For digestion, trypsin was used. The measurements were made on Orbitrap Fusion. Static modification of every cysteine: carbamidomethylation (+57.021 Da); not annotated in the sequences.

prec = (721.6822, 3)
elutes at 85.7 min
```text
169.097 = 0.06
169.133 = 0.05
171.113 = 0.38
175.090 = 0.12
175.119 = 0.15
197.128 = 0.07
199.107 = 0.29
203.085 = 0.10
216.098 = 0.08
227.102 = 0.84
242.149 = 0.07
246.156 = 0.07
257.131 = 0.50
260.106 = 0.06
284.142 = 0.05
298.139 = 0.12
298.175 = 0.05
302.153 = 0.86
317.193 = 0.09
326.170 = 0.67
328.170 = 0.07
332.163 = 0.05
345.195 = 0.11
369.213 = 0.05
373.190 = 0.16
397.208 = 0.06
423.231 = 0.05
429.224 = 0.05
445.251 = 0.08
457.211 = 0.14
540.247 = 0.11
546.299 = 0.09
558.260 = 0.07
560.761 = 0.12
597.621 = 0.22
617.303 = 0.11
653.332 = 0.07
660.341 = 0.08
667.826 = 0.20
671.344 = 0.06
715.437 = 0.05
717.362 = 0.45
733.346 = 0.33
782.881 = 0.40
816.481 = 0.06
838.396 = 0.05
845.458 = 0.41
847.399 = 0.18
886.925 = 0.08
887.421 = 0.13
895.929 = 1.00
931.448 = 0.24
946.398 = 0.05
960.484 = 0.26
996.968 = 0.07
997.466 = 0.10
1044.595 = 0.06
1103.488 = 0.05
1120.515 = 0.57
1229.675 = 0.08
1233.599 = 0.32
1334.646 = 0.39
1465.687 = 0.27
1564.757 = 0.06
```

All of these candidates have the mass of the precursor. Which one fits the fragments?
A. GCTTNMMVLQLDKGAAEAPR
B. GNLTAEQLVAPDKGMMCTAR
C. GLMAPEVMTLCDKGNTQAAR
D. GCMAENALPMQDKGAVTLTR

GLMAPEVMTLCDKGNTQAAR, choice C.

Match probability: 0.99
Peaks accounted for: 175.119 -> y1 | 246.156 -> y2 | 317.193 -> y3 | 445.251 -> y4 | 546.299 -> y5 | 660.341 -> y6 | 717.362 -> y7 | 845.458 -> y8 | 423.231 -> y8^2+ | 960.484 -> y9 | 1120.515 -> y10 | 560.761 -> y10^2+ | 1233.599 -> y11 | 617.303 -> y11^2+ | 1334.646 -> y12 | 667.826 -> y12^2+ | 1465.687 -> y13 | 733.346 -> y13^2+ | 1564.757 -> y14 | 782.881 -> y14^2+ | 847.399 -> y15^2+ | 895.929 -> y16^2+ | 931.448 -> y17^2+ | 996.968 -> y18^2+ | 171.113 -> b2 | 302.153 -> b3 | 373.190 -> b4 | 1103.488 -> y10-NH3 | 838.396 -> y15-H2O^2+ | 886.925 -> y16-H2O^2+ | 887.421 -> y16-NH3^2+ | 284.142 -> b3-H2O | 345.195 -> a4 | 169.097 -> int(AP) | 175.090 -> int(MA-CO) | 199.107 -> int(PE-CO) | 203.085 -> int(MA) | 216.098 -> int(NT) | 227.102 -> int(PE) | 298.139 -> int(APE) | 326.170 -> int(PEV) | 332.163 -> int(VMT) | 397.208 -> int(APEV) | 457.211 -> int(PEVM) | 558.260 -> int(PEVMT) | 671.344 -> int(PEVMTL) | 997.466 -> y18^2+ isotope